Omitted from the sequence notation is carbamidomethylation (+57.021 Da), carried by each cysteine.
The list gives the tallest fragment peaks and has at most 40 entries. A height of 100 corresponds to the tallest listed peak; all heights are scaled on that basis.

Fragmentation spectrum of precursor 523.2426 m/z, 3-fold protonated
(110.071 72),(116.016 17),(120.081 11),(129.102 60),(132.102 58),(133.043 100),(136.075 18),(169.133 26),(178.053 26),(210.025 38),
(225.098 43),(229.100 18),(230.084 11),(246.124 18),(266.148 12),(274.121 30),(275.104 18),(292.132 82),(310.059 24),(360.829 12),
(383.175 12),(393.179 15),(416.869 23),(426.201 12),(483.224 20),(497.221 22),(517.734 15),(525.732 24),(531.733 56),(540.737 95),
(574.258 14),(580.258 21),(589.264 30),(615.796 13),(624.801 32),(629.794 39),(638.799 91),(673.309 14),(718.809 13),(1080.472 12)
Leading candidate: HSKEETGSHSPVCL
ID confidence: 0.90
Monoisotopic mass: 1566.7097 Da | Error: -2.3 ppm | Matched intensity: 60% | Organism: Homo sapiens
Peaks accounted for:
ion	m/z
immonium C(cam)	133.043
b10++	540.737
b12++	638.799
y2	292.132
immonium H	110.071
y1	132.102
b10-H2O++	531.733
b2	225.098
b12-H2O++	629.794
y2-H2O	274.121
b11++	589.264
b9++	497.221
b11-H2O++	580.258
b13++	718.809
b10	1080.472

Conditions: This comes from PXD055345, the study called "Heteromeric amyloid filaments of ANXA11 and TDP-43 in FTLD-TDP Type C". Sample from Homo sapiens. Recorded for this sample: material: prefrontal cortex, sarkosyl-insoluble filament extract; clinical group: FTLD-TDP type C; extract: sarkosyl-insoluble, chymotrypsin digest; fraction: 1. enzyme=chymotrypsin. Mass spectrometer Q Exactive Plus, fragmentation HCD.